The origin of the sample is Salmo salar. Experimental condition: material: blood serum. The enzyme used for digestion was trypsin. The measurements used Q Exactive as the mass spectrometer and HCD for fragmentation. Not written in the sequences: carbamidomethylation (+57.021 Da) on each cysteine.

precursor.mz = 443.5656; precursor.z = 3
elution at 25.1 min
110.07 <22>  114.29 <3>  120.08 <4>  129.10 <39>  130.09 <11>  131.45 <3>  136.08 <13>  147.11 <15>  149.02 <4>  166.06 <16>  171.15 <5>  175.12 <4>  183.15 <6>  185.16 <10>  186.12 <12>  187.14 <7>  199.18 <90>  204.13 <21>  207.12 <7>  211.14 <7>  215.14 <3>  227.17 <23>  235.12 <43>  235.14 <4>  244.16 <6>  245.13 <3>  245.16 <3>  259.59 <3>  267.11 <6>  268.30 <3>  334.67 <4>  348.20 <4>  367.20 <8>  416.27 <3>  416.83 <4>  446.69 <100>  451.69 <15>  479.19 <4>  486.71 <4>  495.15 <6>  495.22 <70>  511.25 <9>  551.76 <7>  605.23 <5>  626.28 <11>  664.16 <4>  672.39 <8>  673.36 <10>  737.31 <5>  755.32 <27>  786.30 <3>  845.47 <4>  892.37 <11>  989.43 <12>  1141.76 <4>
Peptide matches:
1. IIIPHEDGSYGK (very high, 99%)
Molecular formula: C60H93N15O19 | Calculated mass: 1327.6772 Da | Matched intensity: 79% | Backbone bonds with an ion: 9 of 11 | Species: Salmo salar | Precursor neutral mass: 1327.675 Da | Stretches of unproven order: G8-S9
Labelled peaks:
110.07	immonium H
129.10	y1-18
130.09	y1-17
136.08	immonium Y
147.11	y1
183.15	IP-28 internal
186.12	y2-18
199.18	a2
204.13	y2
207.12	PH-28 internal
211.14	IP internal
227.17	b2
235.12	PH internal
267.11	HE internal
367.20	y3
446.69	y8(2+)
479.19	PHED internal
486.71	y9-17(2+)
495.22	y9(2+)
511.25	y5
551.76	y10(2+)
626.28	y6
737.31	y7-18
755.32	y7
892.37	y8
989.43	y9